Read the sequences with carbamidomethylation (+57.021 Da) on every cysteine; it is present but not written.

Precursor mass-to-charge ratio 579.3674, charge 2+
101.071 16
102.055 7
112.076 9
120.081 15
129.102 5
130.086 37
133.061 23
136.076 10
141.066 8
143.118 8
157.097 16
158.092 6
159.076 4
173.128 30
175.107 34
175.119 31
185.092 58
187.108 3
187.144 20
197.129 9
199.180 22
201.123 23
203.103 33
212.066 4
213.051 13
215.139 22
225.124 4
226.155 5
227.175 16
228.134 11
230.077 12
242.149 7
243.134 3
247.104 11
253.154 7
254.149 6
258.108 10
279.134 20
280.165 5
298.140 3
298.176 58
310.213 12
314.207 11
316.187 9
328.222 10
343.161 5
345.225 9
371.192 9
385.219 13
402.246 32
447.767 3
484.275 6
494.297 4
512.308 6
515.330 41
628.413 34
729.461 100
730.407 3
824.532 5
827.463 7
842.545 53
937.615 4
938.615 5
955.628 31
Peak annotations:
- 729.461: y7
- 298.176: b3-18
- 185.092: b2-18
- 842.545: y8
- 515.330: y5
- 628.413: y6
- 175.107: a2
- 203.103: b2
- 402.246: y4
- 955.628: y9
- 175.119: y1
- 199.180: internal LL-28
- 215.139: internal TL
- 187.144: internal TL-28
- 227.175: internal LL
- 385.219: y4-17
- 310.213: internal TLL-18
- 228.134: internal IGG
- 328.222: internal TLL
- 345.225: y3
- 316.187: b3
- 197.129: internal TL-18
- 158.092: y1-17
- 512.308: b5-18
- 824.532: y8-18
- 938.615: y9-18 isotope
- 937.615: y9-18
Rank 1: TTLLTLIGGLR, probability 99%
Precursor mass error: +2.0 ppm; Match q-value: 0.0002; From protein: ATPase (Synpcc7942_0564, Q31QS3); Residues: 50-60; Measured neutral mass: 1156.720 Da; Residues whose order the peaks leave open: G9-L10

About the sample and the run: Sample species: Synechococcus elongatus PCC 7942 = FACHB-805. Sample conditions: strain: PCC 7942; material: isolated thylakoid membranes; genotype: wild type; medium: BG11; treatment: growth light (40 µmol photons m-2 s-1); time: 14 days. The enzyme used for digestion was trypsin. Instrument: Q Exactive.